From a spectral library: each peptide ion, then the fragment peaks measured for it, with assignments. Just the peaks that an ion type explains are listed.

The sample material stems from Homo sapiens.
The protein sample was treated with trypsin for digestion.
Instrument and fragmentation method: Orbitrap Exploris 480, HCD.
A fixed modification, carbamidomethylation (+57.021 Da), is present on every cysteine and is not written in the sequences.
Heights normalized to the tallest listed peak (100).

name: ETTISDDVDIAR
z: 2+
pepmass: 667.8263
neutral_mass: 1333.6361
mass: [175.119, 314.135, 359.246, 573.340, 688.372, 803.403, 890.425]
h: [21, 26, 13, 18, 21, 23, 100]
label: ["y1", "b3-H2O", "y3", "y5", "y6", "y7", "y8"]
Assignment confidence: almost certain

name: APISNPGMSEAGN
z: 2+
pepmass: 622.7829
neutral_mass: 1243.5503
mass: [133.061, 141.102, 169.098, 173.056, 190.083, 217.083, 261.120, 282.182, 373.156, 465.246, 483.258, 502.196, 573.235, 637.329, 762.305, 768.378, 837.389, 984.436]
h: [100, 12, 16, 65, 54, 14, 21, 11, 8, 18, 19, 10, 12, 10, 13, 14, 9, 11]
label: ["y1", "a2", "b2", "y2-NH3", "y2", "int. SE", "y3", "b3", "int. PGMS", "b5-H2O", "b5", "int. PGMSE", "int. PGMSEA", "b7", "y8", "b8", "b9-H2O", "b10"]
Assignment confidence: almost certain

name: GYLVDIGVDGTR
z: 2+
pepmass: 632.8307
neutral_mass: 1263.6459
mass: [136.076, 175.120, 193.098, 221.093, 328.189, 333.190, 334.177, 448.217, 547.284, 604.306, 717.389, 832.418, 931.486, 1044.562]
h: [30, 16, 56, 71, 9, 52, 58, 8, 7, 76, 56, 100, 64, 17]
label: ["imm Y", "y1", "a2", "b2", "int. LVD", "y3", "b3", "y4", "y5", "y6", "y7", "y8", "y9", "y10"]
Assignment confidence: almost certain